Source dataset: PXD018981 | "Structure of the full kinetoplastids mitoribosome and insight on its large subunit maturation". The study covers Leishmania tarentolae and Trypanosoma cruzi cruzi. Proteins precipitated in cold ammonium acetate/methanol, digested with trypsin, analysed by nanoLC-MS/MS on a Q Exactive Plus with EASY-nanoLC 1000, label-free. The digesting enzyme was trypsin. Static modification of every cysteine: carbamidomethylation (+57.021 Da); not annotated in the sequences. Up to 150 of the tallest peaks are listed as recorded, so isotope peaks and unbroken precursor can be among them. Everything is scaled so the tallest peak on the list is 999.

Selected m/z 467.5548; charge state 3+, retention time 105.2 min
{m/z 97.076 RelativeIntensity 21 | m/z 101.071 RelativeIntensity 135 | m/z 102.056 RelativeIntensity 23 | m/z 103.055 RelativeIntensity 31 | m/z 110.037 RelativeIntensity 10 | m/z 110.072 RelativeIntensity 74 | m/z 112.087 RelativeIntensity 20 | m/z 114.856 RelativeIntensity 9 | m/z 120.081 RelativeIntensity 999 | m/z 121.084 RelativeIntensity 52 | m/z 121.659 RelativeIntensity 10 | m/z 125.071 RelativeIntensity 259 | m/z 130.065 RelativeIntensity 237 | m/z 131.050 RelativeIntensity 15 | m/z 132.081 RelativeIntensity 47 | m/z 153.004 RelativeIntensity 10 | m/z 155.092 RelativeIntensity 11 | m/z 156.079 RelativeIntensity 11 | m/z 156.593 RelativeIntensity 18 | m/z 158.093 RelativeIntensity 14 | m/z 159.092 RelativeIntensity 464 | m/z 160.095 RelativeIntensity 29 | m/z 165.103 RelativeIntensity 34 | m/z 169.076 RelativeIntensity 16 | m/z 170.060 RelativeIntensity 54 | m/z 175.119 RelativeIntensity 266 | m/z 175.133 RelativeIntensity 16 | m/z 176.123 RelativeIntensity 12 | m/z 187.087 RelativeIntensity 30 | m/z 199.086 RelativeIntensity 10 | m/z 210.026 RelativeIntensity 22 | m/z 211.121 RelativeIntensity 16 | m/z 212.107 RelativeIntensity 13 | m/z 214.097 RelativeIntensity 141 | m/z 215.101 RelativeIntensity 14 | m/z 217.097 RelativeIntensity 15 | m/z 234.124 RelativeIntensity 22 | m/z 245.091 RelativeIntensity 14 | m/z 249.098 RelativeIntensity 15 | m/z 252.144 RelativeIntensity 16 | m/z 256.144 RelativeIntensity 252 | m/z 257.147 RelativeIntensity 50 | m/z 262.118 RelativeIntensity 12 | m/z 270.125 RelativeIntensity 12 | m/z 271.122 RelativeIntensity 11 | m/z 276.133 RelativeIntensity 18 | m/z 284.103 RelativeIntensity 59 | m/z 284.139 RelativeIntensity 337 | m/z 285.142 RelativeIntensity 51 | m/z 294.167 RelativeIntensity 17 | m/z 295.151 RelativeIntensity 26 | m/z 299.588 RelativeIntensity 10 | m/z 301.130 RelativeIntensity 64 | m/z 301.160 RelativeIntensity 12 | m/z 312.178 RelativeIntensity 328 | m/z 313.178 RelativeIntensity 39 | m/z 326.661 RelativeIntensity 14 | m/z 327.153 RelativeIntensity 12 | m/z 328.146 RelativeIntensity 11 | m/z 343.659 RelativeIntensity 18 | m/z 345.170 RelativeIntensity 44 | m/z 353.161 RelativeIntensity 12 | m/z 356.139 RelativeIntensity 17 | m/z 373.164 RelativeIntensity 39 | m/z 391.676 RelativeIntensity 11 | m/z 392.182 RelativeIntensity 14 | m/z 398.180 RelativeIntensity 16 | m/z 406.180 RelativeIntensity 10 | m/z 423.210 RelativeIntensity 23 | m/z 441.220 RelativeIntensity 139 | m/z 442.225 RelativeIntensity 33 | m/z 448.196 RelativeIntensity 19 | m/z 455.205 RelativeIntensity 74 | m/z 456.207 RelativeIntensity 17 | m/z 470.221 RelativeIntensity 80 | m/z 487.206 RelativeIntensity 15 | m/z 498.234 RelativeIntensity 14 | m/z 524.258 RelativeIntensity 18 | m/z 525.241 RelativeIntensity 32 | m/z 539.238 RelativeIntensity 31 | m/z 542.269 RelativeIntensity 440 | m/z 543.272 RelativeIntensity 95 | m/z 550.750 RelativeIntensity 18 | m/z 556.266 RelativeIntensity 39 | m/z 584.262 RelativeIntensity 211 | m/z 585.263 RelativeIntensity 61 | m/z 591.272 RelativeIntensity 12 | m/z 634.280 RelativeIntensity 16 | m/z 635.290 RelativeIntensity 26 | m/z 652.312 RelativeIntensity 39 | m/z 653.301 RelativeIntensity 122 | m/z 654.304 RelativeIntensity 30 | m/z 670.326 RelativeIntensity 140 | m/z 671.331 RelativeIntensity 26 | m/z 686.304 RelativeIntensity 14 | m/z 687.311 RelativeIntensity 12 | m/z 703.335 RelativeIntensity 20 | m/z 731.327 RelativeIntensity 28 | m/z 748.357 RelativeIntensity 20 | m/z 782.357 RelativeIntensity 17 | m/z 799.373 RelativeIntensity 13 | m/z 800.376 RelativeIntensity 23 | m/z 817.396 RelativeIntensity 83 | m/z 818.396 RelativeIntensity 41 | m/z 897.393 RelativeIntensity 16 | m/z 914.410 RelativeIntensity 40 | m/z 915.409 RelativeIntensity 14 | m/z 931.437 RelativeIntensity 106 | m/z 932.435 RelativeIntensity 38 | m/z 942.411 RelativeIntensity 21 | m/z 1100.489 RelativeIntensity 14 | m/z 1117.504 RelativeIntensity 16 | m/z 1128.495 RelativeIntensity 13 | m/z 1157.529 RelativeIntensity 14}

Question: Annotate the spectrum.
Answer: 120.081 [imm F], 159.092 [imm W], 542.269 [y4], 284.139 [b2], 312.178 [y2], 175.119 [y1], 256.144 [a2], 584.262 [b4], 670.326 [y5], 441.220 [y3], 101.071 [imm Q], 653.301 [y5-NH3], 931.437 [y7], 543.272 [y4 iso1], 817.396 [y6], 470.221 [b3], 110.072 [imm H], 301.130 [internal WN], 585.263 [b4 iso1], 121.084 [imm F iso1], 285.142 [b2 iso1], 257.147 [a2 iso1], 345.170 [internal WW-CO], 818.396 [y6 iso1], 914.410 [y7-NH3], 373.164 [internal WW], 556.266 [a4], 313.178 [y2 iso1], 932.435 [y7 iso1], 442.225 [y3 iso1], 525.241 [y4-NH3], 654.304 [y5-NH3 iso1], 160.095 [imm W iso1], 731.327 [b5], 671.331 [y5 iso1], 295.151 [y2-NH3], 800.376 [y6-NH3], 423.210 [y3-H2O], 102.056 [imm E], 234.124 [internal NF-CO], 703.335 [a5], 112.087 [imm R-NH3], 448.196 [internal WNF], 550.750 [y8-NH3 2+], 156.593 [y2 2+], 276.133 [internal FQ], 524.258 [y4-H2O], 294.167 [y2-H2O], 634.280 [internal WWNF], 487.206 [internal WWN], 915.409 [y7-NH3 iso1], 158.093 [y1-NH3], 1100.489 [y8-NH3], 326.661 [y5-H2O 2+], 212.107 [y3-H2O 2+], 176.123 [y1 iso1], 327.153 [y5-NH3 2+], 262.118 [internal NF]

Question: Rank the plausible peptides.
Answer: PWWNFQTEHR
Confidence: near certain, 99%

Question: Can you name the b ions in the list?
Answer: b2, b3, b4 and b5.

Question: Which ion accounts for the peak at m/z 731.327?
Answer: m/z 731.327 represents b5, namely the first 5 residues (PWWNF), charge 1+.

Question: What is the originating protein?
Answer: 30s ribosomal protein S17-like protein (LtaPh_3538600, A0A640KTH7, Leishmania tarentolae), residues 10 to 19; it is shared, with other genes numbering 3.